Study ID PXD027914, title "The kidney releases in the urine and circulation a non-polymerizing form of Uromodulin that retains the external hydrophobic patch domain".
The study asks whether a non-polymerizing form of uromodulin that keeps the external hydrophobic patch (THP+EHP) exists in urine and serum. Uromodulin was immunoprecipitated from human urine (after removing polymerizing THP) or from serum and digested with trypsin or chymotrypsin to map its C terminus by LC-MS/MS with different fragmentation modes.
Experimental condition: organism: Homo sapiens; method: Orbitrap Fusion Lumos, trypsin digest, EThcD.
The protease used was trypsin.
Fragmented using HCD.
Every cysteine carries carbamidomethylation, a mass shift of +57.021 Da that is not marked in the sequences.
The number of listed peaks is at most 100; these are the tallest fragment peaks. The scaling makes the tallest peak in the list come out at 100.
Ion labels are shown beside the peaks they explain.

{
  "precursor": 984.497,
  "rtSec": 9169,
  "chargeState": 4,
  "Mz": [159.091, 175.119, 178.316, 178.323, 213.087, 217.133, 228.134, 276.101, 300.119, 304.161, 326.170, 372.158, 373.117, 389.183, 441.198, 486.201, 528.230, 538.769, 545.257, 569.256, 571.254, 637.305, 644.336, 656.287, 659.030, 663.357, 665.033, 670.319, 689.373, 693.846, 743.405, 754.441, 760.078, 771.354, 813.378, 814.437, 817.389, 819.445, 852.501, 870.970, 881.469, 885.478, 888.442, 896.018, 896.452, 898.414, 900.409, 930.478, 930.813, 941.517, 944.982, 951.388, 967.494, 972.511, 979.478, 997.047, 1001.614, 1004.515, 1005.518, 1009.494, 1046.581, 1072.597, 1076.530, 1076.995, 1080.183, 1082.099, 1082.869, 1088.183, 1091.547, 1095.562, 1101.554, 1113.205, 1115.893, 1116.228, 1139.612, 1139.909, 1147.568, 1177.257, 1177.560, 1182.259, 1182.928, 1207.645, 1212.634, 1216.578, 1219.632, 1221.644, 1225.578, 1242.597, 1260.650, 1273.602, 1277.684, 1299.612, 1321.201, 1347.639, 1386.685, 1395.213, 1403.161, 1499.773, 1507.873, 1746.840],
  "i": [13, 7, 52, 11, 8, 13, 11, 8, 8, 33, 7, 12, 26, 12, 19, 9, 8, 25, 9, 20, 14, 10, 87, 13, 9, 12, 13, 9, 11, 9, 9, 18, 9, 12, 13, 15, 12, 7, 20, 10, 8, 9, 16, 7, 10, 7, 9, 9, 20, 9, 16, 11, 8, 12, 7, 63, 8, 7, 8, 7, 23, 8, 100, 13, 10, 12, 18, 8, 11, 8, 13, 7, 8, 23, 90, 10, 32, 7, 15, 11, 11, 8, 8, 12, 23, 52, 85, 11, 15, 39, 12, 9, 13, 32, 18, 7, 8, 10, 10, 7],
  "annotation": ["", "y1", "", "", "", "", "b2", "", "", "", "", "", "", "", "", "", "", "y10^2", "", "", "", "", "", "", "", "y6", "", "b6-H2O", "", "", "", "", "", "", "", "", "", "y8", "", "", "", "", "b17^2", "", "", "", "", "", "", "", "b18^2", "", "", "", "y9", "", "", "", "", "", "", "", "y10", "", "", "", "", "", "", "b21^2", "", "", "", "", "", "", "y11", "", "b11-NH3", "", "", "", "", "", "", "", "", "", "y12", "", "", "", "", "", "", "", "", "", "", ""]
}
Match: VQLAM[Oxidation]EQLGAHPIANDALLSTPCDILAPCGVGAVFNR 90%
Calculated mass: 3933.9539 Da
Cleavages seen: 11 of 36
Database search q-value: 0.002
Residues the ladder does not order: V1-Q2, L3-A17, L19-T21, P22-I25, G30-V31, G32-N36